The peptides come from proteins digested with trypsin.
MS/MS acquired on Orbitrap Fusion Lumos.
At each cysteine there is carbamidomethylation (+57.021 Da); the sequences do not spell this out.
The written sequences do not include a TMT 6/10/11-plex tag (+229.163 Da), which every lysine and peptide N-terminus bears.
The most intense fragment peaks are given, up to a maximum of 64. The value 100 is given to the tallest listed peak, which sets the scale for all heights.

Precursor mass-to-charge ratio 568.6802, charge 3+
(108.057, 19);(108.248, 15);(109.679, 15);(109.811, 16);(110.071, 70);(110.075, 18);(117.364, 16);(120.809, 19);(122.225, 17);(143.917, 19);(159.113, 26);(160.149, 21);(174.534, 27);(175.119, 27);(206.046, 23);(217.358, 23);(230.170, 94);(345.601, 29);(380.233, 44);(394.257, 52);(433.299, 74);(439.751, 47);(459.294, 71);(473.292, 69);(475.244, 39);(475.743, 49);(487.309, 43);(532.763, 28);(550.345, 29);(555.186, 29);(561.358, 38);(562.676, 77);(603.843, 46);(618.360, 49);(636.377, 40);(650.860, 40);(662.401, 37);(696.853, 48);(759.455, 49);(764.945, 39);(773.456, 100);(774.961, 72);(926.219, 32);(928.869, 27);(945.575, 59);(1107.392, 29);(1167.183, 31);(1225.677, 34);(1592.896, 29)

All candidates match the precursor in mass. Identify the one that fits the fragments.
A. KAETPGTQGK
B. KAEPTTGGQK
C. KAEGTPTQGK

C, i.e. KAEGTPTQGK.

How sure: 0.99
Fragment matches: cleaved tag (230.170) | y5++ (380.233) | b3++ (394.257) | y2 (433.299) | b5++ (473.292) | y3 (561.358) | parent-H2O+++ (562.676) | b8++ (636.377) | y4 (662.401) | y5 (759.455) | b5 (945.575)